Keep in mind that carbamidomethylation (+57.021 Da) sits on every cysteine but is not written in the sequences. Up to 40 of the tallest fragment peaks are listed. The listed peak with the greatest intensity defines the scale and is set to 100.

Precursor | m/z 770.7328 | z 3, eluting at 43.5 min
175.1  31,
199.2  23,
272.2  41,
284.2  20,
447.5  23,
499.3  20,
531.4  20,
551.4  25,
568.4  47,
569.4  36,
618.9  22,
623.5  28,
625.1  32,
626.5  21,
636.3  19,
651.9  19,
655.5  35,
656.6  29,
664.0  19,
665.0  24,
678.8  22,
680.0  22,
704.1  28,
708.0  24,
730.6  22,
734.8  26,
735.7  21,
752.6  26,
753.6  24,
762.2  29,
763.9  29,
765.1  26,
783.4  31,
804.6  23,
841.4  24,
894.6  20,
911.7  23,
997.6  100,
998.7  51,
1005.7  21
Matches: {"LSTDTGEHLGLQFQQSPKPAR": "high, 90%"}
Formula: C100H160N30O33
Share of listed intensity explained: 25%
Source protein: Cysteine and glycine-rich protein 3 (Csrp3, P50462)
Location: 80-100
Peptide ends: one end was not made by the enzyme
Residues whose order the peaks leave open: L1-S2, T3-H8, G10-Q14, P17-A20
Fragment assignments:
175.1,y1
284.2,b3-H2O
551.4,y5-NH3
568.4,y5
655.5,y6
678.8,y12 2+
704.1,y19 3+
783.4,y7
841.4,b8
911.7,y8 or b17-H2O 2+

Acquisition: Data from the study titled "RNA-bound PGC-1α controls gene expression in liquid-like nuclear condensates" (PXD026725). The origin of the sample is Mus musculus. Proteins were cut into peptides with trypsin. Low-resolution MS/MS; allow 0.5 m/z on fragment masses.